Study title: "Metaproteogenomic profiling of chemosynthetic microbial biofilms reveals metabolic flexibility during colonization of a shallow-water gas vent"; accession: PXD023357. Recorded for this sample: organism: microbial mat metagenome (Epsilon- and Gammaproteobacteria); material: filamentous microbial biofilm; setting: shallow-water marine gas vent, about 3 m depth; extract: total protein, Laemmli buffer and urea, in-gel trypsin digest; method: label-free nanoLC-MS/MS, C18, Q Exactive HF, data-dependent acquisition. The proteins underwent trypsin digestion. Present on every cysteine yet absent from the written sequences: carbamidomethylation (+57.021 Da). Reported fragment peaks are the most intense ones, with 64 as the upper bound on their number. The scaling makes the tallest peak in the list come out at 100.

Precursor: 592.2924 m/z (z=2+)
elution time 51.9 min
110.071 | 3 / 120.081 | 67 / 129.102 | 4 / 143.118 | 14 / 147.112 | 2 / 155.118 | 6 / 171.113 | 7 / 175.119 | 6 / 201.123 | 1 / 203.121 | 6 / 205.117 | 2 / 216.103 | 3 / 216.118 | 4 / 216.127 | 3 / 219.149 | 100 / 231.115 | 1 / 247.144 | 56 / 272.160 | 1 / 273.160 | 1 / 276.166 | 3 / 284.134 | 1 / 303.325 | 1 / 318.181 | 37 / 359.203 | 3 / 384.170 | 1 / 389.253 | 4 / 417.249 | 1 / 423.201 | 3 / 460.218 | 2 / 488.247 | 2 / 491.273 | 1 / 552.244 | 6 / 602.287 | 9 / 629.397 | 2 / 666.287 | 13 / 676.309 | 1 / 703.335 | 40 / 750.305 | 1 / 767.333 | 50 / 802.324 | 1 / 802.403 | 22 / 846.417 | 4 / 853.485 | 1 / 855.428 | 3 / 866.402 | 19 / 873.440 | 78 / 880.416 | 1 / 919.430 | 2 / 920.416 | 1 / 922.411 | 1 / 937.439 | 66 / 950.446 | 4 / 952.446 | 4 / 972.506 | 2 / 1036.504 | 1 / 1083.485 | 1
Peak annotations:
| m/z | ion |
|---|---|
| 175.119 | y1 +R |
| 276.166 | y2 +T |
| 423.201 | y3 +M[+15.9949] |
| 552.244 | y4 +E |
| 666.287 | y5 +N |
| 767.333 | y6 +T |
| 384.170 | y6++ |
| 866.402 | y7 +V |
| 937.439 | y8 +A |
| 1036.504 | y9 +V |
| 247.144 | b2 +FV |
| 318.181 | b3 +A |
| 417.249 | b4 +V |
| 359.203 | y3-CH4SO |
| 488.247 | y4-CH4SO |
| 602.287 | y5-CH4SO |
| 703.335 | y6-CH4SO |
| 750.305 | y6-NH3 |
| 802.403 | y7-CH4SO |
| 873.440 | y8-CH4SO |
| 919.430 | y8-H2O |
| 920.416 | y8-NH3 |
| 460.218 | y8-H2O++ |
| 972.506 | y9-CH4SO |
| 219.149 | a2 |
| 389.253 | a4 |
| 143.118 | int(VA-CO) |
| 171.113 | int(VA) |
| 201.123 | int(VT) |
| 272.160 | int(AVT) |
| 120.081 | imm F |
Sequence: FVAVTNEM[+15.9949]TR [99%]
Precursor mass error: -0.1 ppm; Explained intensity: 91%; Bond coverage: 9 of 9; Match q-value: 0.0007; Observed mass: 1182.570 Da